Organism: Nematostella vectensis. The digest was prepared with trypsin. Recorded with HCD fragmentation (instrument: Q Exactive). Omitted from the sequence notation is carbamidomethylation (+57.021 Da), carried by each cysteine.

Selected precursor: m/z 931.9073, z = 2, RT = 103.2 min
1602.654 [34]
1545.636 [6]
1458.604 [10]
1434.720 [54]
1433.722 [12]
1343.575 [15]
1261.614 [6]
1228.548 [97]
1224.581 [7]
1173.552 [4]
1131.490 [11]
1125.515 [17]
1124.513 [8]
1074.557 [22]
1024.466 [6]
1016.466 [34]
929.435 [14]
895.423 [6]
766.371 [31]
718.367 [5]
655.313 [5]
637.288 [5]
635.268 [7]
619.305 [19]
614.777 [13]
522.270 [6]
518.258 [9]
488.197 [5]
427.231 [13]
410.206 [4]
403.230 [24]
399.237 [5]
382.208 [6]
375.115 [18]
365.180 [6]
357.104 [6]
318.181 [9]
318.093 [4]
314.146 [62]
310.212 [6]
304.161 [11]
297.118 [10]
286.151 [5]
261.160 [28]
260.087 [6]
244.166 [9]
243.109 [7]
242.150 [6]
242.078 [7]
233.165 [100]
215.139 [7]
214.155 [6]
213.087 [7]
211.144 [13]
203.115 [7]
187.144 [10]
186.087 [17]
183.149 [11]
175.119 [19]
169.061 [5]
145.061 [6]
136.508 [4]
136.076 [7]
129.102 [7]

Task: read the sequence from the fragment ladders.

The precursor, m/z 931.9073 with charge state 2+, has neutral mass 1861.800 Da.

y series, read from the C-terminus, starting from water plus a proton (19.018):
y1 175.119: +156.101 = R
y2 304.161: +129.042 = E
y3 403.230: +99.069 = V
y4 518.258: +115.028 = D
y5 619.305: +101.047 = T
y6 766.371: +147.066 = F
y7 929.435: +163.064 = Y
y8 1016.466: +87.031 = S
y9 1131.490: +115.024 = D
y10 1228.548: +97.058 = P
y11 1343.575: +115.027 = D
y12 1458.604: +115.029 = D
y13 1545.636: +87.032 = S
y14 1602.654: +57.018 = G
Subtracting the last y ion from MH+: 260.15 = a gap that could be F + L/I

The b series is read from the N-terminus and starts from a proton (1.007):
b2 261.160: +260.153 = a gap that could be F + L/I
b3 318.181: +57.021 = G
b(n) 635.268: +317.087 = an unassigned stretch

The steps fix <gap 260.153>GSDDPDSYFTDVER, where a mass stands for residues that they leave open.

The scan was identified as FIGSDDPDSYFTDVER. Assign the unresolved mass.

FI weighs 260.152, for the gap of 260.153.
The whole peptide comes to 1861.801 Da, against 1861.800 measured.

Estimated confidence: confident, 99%
Marked peaks:
mz,ion
233.165,a2
1228.548,y10
1016.466,y8
1602.654,y14
766.371,y6
261.160,b2
403.230,y3
619.305,y5
175.119,y1
375.115,internal-GSDD
1343.575,y11
929.435,y7
614.777,y10 2+
1131.490,y9
304.161,y2
1458.604,y12
518.258,y4
318.181,b3
242.078,internal-GSD-H2O
635.268,b6
136.076,Y immonium
213.087,internal-DP
260.087,internal-GSD
145.061,internal-GS
1545.636,y13
286.151,y2-H2O
318.093,internal-SDD
Probably co-isolated: ANQLPLVTEFSDETAPK (2+, m/z 930.48): b2 186.087, y2 244.166, b3 314.146, b4 427.231, y10 1124.513, y13 1433.722